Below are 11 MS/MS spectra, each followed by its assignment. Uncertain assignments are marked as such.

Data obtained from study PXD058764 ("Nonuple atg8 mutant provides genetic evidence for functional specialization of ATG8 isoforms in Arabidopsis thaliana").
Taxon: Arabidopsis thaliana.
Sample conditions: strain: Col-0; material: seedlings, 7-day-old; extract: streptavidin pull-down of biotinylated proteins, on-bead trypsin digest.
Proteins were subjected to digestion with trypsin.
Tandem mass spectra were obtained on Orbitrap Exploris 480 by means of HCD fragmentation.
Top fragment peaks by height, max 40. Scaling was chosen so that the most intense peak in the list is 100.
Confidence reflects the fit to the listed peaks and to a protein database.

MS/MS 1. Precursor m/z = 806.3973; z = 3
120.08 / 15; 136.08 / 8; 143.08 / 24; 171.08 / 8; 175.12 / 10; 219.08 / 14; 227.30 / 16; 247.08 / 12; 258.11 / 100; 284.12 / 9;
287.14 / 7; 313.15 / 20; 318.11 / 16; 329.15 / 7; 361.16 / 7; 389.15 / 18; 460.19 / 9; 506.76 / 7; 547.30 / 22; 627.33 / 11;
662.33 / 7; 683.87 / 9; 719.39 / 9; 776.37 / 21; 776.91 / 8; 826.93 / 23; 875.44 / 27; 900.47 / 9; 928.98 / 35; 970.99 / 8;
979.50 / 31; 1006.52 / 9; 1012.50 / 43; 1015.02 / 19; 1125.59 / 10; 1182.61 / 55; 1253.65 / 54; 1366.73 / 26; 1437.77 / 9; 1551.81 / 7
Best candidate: AADMATGFTNALAGLHVNDMIQR (prob. 99%)
Precursor error: +3.0 ppm
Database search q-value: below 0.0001
Marked peaks:
| m/z | ion |
|---|---|
| 175.12 | y1 |
| 547.30 | y4 |
| 662.33 | y5 |
| 776.37 | y6 |
| 875.44 | y7 |
| 1012.50 | y8 |
| 506.76 | y8 2+ |
| 1125.59 | y9 |
| 1182.61 | y10 |
| 1253.65 | y11 |
| 627.33 | y11 2+ |
| 1366.73 | y12 |
| 683.87 | y12 2+ |
| 1437.77 | y13 |
| 719.39 | y13 2+ |
| 1551.81 | y14 |
| 826.93 | y15 2+ |
| 900.47 | y16 2+ |
| 928.98 | y17 2+ |
| 979.50 | y18 2+ |
| 1015.02 | y19 2+ |
| 143.08 | b2 |
| 258.11 | b3 |
| 389.15 | b4 |
| 460.19 | b5 |
| 970.99 | y18-NH3 2+ |
| 1006.52 | y19-NH3 2+ |
| 361.16 | a4 |
| 219.08 | int(DM-CO) |
| 247.08 | int(DM) |
| 287.14 | int(TNA) |
| 318.11 | int(ADM) |
| 329.15 | int(VND) |
| 120.08 | Imm-F |

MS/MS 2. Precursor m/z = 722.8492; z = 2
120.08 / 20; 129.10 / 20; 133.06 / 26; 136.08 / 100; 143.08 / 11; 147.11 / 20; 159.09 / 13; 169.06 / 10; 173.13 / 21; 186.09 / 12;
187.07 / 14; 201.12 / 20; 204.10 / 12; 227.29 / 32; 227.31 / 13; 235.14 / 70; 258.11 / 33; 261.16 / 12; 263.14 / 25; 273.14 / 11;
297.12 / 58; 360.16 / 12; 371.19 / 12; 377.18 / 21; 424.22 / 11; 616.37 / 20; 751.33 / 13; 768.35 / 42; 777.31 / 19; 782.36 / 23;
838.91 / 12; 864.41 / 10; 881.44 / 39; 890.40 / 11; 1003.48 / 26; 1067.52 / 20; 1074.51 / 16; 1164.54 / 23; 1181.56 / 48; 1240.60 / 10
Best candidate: AADLALLGC[+45.9877]FYNK (prob. 99%)
Precursor error: -3.6 ppm
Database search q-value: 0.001
Marked peaks:
| m/z | ion |
|---|---|
| 147.11 | y1 |
| 261.16 | y2 |
| 424.22 | y3 |
| 777.31 | y6 |
| 890.40 | y7 |
| 1003.48 | y8 |
| 1074.51 | y9 |
| 143.08 | b2 |
| 258.11 | b3 |
| 371.19 | b4 |
| 129.10 | y1-H2O |
| 120.08 | Imm-F |
| 136.08 | Imm-Y |

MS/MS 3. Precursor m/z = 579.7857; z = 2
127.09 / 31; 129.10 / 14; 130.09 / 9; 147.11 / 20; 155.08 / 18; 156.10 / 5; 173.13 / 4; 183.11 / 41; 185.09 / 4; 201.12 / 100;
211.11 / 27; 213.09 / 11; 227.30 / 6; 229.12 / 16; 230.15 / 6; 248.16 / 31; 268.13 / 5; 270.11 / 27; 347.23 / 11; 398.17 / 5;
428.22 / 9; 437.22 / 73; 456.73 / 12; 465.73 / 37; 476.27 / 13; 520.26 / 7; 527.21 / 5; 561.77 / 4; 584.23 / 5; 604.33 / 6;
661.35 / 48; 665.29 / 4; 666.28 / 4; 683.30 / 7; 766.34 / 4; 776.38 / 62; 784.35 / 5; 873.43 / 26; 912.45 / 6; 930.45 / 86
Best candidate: EVGPDGQEVTK (prob. 99%)
Precursor error: +0.4 ppm
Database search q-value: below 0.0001
Marked peaks:
| m/z | ion |
|---|---|
| 147.11 | y1 |
| 248.16 | y2 |
| 347.23 | y3 |
| 476.27 | y4 |
| 604.33 | y5 |
| 661.35 | y6 |
| 776.38 | y7 |
| 873.43 | y8 |
| 437.22 | y8 2+ |
| 930.45 | y9 |
| 465.73 | y9 2+ |
| 229.12 | b2 |
| 683.30 | b7 |
| 129.10 | y1-H2O |
| 130.09 | y1-NH3 |
| 230.15 | y2-H2O |
| 428.22 | y8-H2O 2+ |
| 912.45 | y9-H2O |
| 456.73 | y9-H2O 2+ |
| 211.11 | b2-H2O |
| 268.13 | b3-H2O |
| 665.29 | b7-H2O |
| 666.28 | b7-NH3 |
| 201.12 | a2 |
| 127.09 | int(GP-CO) |
| 155.08 | int(GP) |
| 185.09 | int(PD-CO) |
| 213.09 | int(PD) |
| 270.11 | int(GPD) |
| 398.17 | int(PDGQ) |
| 527.21 | int(PDGQE) |

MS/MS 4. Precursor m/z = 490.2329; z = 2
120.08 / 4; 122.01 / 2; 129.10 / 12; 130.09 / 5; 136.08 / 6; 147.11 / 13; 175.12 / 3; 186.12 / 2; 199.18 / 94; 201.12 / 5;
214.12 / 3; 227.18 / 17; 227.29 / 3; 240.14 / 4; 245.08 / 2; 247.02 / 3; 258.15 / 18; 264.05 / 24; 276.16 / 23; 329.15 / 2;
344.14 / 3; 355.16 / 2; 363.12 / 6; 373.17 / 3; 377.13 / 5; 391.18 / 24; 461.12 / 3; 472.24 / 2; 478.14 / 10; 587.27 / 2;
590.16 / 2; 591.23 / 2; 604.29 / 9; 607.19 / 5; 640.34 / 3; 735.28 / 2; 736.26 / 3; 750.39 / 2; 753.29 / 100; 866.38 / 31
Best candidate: IIC[+45.9877]NVDEK (prob. 99%)
Precursor error: -0.2 ppm
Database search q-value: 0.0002
Marked peaks:
| m/z | ion |
|---|---|
| 147.11 | y1 |
| 276.16 | y2 |
| 391.18 | y3 |
| 604.29 | y5 |
| 753.29 | y6 |
| 866.38 | y7 |
| 227.18 | b2 |
| 129.10 | y1-H2O |
| 130.09 | y1-NH3 |
| 258.15 | y2-H2O |
| 373.17 | y3-H2O |
| 472.24 | y4-H2O |
| 587.27 | y5-NH3 |
| 735.28 | y6-H2O |
| 736.26 | y6-NH3 |
| 199.18 | a2 |
| 186.12 | int(NV-CO) |
| 214.12 | int(NV) |
| 245.08 | int(DE) |
| 264.05 | int(C[+45.9877]N) |
| 329.15 | int(NVD) |
| 344.14 | int(VDE) |
| 363.12 | int(C[+45.9877]NV) |
| 377.13 | int(IC[+45.9877]N) |
| 478.14 | int(C[+45.9877]NVD) |

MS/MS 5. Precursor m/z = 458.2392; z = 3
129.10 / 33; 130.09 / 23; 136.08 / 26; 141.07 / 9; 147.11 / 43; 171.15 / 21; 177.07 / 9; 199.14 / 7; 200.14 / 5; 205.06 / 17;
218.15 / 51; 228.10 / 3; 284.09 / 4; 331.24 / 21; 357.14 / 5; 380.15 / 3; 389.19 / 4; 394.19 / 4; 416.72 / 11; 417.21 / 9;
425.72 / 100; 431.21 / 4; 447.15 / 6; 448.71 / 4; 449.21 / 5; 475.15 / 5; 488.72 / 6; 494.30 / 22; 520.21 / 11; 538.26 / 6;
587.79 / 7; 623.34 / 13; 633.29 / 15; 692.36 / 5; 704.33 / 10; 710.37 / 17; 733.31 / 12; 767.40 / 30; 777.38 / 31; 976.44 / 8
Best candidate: VVVVDKGDEAEGR (prob. 90%)
Precursor error: -2.6 ppm
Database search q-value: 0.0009
Marked peaks:
| m/z | ion |
|---|---|
| 733.31 | y7 |
| 431.21 | y8 2+ |
| 976.44 | y9 |
| 488.72 | y9 2+ |
| 538.26 | y10 2+ |
| 587.79 | y11 2+ |
| 199.14 | b2 |
| 494.30 | b5-H2O |
| 171.15 | a2 |

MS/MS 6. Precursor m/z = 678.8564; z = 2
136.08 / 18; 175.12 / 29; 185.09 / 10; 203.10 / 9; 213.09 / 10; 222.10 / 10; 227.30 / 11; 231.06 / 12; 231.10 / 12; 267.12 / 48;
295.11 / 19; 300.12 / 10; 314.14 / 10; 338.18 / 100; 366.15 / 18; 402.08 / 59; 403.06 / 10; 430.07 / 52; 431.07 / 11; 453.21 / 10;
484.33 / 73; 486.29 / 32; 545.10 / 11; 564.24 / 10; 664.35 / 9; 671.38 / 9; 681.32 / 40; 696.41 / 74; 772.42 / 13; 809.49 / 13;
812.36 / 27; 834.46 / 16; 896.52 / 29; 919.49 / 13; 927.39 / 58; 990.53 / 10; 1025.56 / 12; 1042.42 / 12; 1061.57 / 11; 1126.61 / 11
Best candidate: ETTESLPDPVLR (prob. 99%)
Precursor error: +3.7 ppm
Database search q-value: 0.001
Marked peaks:
| m/z | ion |
|---|---|
| 175.12 | y1 |
| 484.33 | y4 |
| 696.41 | y6 |
| 809.49 | y7 |
| 896.52 | y8 |
| 1025.56 | y9 |
| 1126.61 | y10 |
| 231.10 | b2 |
| 213.09 | b2-H2O |
| 314.14 | b3-H2O |
| 203.10 | a2 |

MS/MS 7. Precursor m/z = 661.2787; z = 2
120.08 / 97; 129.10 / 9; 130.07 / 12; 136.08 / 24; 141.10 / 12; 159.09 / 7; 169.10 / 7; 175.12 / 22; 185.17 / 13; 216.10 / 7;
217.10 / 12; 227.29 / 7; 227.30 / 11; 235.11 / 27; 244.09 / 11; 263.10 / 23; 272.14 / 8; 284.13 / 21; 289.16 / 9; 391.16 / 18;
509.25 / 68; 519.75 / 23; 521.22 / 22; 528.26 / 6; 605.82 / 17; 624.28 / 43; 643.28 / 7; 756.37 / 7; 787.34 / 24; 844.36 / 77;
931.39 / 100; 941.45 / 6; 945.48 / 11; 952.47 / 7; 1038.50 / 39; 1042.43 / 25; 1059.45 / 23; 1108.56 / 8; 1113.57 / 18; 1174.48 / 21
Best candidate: FDQSGYDGYNR (prob. 99%)
Precursor error: +4.4 ppm
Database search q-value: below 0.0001
Marked peaks:
| m/z | ion |
|---|---|
| 175.12 | y1 |
| 289.16 | y2 |
| 509.25 | y4 |
| 624.28 | y5 |
| 787.34 | y6 |
| 844.36 | y7 |
| 931.39 | y8 |
| 1059.45 | y9 |
| 1174.48 | y10 |
| 263.10 | b2 |
| 391.16 | b3 |
| 272.14 | y2-NH3 |
| 1042.43 | y9-NH3 |
| 521.22 | y9-H2O 2+ |
| 235.11 | a2 |
| 216.10 | int(QS) |
| 244.09 | int(DQ) |
| 120.08 | Imm-F |
| 136.08 | Imm-Y |

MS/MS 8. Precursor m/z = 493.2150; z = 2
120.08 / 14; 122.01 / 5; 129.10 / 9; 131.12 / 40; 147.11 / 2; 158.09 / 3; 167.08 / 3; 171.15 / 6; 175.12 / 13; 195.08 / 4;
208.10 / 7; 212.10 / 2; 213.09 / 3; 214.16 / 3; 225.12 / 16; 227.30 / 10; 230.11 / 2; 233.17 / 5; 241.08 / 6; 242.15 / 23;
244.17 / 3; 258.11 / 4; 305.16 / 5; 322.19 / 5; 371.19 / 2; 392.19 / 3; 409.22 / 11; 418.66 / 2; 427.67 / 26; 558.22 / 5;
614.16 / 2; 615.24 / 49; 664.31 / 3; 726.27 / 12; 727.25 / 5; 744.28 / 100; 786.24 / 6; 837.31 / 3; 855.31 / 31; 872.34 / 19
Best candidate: LQEGC[+45.9877]SFR (prob. 99%)
Precursor error: -0.3 ppm
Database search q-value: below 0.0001
Marked peaks:
| m/z | ion |
|---|---|
| 175.12 | y1 |
| 322.19 | y2 |
| 409.22 | y3 |
| 558.22 | y4 |
| 615.24 | y5 |
| 744.28 | y6 |
| 872.34 | y7 |
| 242.15 | b2 |
| 371.19 | b3 |
| 158.09 | y1-NH3 |
| 305.16 | y2-NH3 |
| 392.19 | y3-NH3 |
| 726.27 | y6-H2O |
| 727.25 | y6-NH3 |
| 855.31 | y7-NH3 |
| 427.67 | y7-H2O 2+ |
| 225.12 | b2-NH3 |
| 214.16 | a2 |
| 230.11 | int(QE-CO) |
| 258.11 | int(QE) |
| 120.08 | Imm-F |

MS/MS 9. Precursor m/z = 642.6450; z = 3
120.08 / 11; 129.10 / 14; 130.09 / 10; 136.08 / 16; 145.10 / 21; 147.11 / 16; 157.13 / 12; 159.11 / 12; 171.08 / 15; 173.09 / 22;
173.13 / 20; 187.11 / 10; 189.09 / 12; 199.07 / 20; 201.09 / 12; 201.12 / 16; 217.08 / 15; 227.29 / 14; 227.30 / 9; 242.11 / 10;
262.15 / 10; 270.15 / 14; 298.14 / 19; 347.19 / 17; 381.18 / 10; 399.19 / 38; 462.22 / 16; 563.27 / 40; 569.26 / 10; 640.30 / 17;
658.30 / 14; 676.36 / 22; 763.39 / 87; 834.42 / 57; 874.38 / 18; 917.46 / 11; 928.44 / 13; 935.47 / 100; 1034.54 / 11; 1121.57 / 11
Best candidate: ESVTSTAESVTASLTDAEK (prob. 99%)
Precursor error: +1.0 ppm
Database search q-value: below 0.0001
Marked peaks:
| m/z | ion |
|---|---|
| 147.11 | y1 |
| 347.19 | y3 |
| 462.22 | y4 |
| 563.27 | y5 |
| 763.39 | y7 |
| 834.42 | y8 |
| 935.47 | y9 |
| 1034.54 | y10 |
| 1121.57 | y11 |
| 217.08 | b2 |
| 129.10 | y1-H2O |
| 130.09 | y1-NH3 |
| 917.46 | y9-H2O |
| 199.07 | b2-H2O |
| 298.14 | b3-H2O |
| 399.19 | b4-H2O |
| 658.30 | b7-H2O |
| 874.38 | b9-H2O |
| 189.09 | a2 |
| 145.10 | int(TA-CO) |
| 159.11 | int(SV-CO) |
| 173.09 | int(TA) |
| 173.13 | int(VT-CO) |
| 187.11 | int(SV) |
| 201.09 | int(AE) |
| 201.12 | int(VT) |

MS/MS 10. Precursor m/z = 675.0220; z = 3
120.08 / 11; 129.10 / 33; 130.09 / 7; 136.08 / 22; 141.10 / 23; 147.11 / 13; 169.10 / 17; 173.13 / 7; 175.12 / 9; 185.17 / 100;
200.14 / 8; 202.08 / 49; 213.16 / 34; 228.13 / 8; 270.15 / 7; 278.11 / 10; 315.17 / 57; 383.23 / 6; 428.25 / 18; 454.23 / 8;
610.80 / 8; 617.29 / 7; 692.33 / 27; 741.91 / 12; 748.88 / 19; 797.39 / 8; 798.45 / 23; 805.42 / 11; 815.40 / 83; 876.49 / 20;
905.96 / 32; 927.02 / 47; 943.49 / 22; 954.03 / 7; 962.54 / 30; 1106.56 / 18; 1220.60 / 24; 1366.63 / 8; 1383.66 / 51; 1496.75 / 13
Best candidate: VLSNLIYNYKPTYSGYK (prob. 99%)
Precursor error: -1.0 ppm
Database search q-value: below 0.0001
Marked peaks:
| m/z | ion |
|---|---|
| 147.11 | y1 |
| 454.23 | y4 |
| 617.29 | y5 |
| 815.40 | y7 |
| 943.49 | y8 |
| 1106.56 | y9 |
| 1220.60 | y10 |
| 610.80 | y10 2+ |
| 1383.66 | y11 |
| 692.33 | y11 2+ |
| 1496.75 | y12 |
| 748.88 | y12 2+ |
| 805.42 | y13 2+ |
| 905.96 | y15 2+ |
| 213.16 | b2 |
| 129.10 | y1-H2O |
| 130.09 | y1-NH3 |
| 797.39 | y7-H2O |
| 1366.63 | y11-NH3 |
| 185.17 | a2 |
| 200.14 | int(NL-CO) |
| 202.08 | int(SN) |
| 228.13 | int(NL) |
| 278.11 | int(YN) |
| 315.17 | int(LSN) |
| 428.25 | int(LSNL) |
| 136.08 | Imm-Y |

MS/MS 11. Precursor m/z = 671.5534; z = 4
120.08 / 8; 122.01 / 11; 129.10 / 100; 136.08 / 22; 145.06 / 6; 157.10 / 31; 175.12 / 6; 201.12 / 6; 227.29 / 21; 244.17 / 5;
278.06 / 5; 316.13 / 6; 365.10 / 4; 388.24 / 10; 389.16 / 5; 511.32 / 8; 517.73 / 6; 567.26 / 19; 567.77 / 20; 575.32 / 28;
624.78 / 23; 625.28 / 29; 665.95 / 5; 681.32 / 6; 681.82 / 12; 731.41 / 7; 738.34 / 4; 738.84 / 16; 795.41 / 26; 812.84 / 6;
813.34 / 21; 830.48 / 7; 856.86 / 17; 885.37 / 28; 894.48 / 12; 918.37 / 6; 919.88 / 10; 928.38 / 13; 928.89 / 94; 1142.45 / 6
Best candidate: QAC[+45.9877]VYTTEEAIASC[+45.9877]QVVGYPAM[+15.9949]IK (prob. 60%); alternatively something else (prob. 40%)
Marked peaks:
| m/z | ion |
|---|---|
| 575.32 | y5 |
| 795.41 | y7 |
| 894.48 | y8 |
| 1142.45 | b10 |
| 129.10 | y1-H2O |
| 511.32 | y5-CH4SO |
| 731.41 | y7-CH4SO |
| 830.48 | y8-CH4SO |
| 136.08 | Imm-Y |